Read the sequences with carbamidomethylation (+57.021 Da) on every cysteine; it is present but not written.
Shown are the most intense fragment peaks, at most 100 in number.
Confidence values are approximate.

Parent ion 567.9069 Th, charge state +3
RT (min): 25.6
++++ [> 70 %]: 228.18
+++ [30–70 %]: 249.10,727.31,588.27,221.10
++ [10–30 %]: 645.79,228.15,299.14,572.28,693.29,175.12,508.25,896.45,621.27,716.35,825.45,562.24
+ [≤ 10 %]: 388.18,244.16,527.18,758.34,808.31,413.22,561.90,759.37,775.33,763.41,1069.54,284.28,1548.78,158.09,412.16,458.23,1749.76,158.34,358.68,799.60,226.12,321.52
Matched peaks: 158.09 is y1-NH3 | 175.12 is y1 | 221.10 is a2 | 228.15 is RA internal | 249.10 is b2 | 412.16 is b3 | 508.25 is y8++ | 527.18 is b4 | 561.90 is precursor-H2O+++ | 562.24 is precursor-NH3+++ | 572.28 is y4 | 588.27 is y9++ | 645.79 is y10++ | 727.31 is y11++ | 758.34 is y6 | 896.45 is y7-H2O
Sequence: (pyro)-QHYDCTRADSFYR (99%)
PTMs: cyclisation to pyroglutamate on the N-terminus | Molecular formula: C73H100N22O24S | Theoretical neutral mass: 1700.7002 Da | Matched intensity: 56% | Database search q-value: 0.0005 | Source protein: Fibronectin type-II domain-containing protein (LOC100070087, A0A3Q2HNU3) | Species: Equus caballus | Residues whose order the peaks leave open: Q1-H2, T6-R7, A8-D9, S10-Y12

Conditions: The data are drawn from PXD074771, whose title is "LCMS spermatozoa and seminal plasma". The sample is from Equus caballus. Conditions of this sample: material: spermatozoa (semen pellet). Protease used: trypsin. Instrument: Q Exactive HF (fragmentation by HCD).